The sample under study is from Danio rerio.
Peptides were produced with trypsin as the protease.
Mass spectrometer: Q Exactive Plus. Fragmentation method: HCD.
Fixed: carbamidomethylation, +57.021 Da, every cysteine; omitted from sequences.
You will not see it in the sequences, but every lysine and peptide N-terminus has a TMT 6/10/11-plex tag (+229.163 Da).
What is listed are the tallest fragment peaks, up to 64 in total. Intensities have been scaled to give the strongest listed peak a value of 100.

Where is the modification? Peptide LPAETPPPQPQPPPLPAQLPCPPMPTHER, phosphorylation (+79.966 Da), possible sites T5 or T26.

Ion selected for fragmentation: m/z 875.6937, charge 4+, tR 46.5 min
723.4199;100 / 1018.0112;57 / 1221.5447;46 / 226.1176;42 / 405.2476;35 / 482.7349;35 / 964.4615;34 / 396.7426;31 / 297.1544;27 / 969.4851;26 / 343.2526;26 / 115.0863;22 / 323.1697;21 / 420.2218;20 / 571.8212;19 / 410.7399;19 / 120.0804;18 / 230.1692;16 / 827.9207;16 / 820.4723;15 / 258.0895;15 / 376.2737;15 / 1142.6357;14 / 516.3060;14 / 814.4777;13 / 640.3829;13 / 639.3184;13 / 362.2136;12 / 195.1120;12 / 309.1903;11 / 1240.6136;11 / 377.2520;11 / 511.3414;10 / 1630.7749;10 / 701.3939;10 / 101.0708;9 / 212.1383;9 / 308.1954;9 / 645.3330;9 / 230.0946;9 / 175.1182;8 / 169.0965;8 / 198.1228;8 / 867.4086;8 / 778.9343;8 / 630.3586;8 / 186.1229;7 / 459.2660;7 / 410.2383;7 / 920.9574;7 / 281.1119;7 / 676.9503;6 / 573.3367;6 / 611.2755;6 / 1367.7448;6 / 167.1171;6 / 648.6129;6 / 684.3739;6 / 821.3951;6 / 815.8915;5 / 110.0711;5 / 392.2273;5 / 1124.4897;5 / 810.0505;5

T5 is the modified position, so the peptide reads LPAET(+79.97)PPPQPQPPPLPAQLPCPPMPTHER. Localization to T5 is in line with y8²⁺ at 482.7349, y18²⁺ at 1018.0112 and y10 at 1221.5447; localization to T26 is not.

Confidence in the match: very high
Fragment ions: 101.0708 immonium Q, 110.0711 immonium H, 167.1171 int(PP-CO), 169.0965 int(PA), 175.1182 y1, 195.1120 int(PP), 198.1228 int(PQ-CO), 226.1176 int(PQ), 230.0946 int(PC-CO), 230.1692 tag ion, 258.0895 int(PC), 297.1544 int(PAQ), 308.1954 int(PPL), 323.1697 int(PPQ), 343.2526 b1, 405.2476 int(PPPL), 410.2383 int(LPAQ), 420.2218 int(PPPQ), 482.7349 y8²⁺, 511.3414 b3, 573.3367 int(PPPLPA), 611.2755 y10²⁺, 630.3586 int(PQPPPL), 639.3184 y5, 640.3829 b4, 645.3330 int(PPPQPQ), 723.4199 b5-H3PO4, 815.8915 y14²⁺, 820.4723 b6-H3PO4, 821.3951 b5, 867.4086 y7, 920.9574 y16²⁺, 964.4615 y8, 969.4851 y17²⁺, 1018.0112 y18²⁺, 1124.4897 y9, 1142.6357 b9-H3PO4, 1221.5447 y10, 1240.6136 b9, 1367.7448 b11-H3PO4, 1630.7749 y14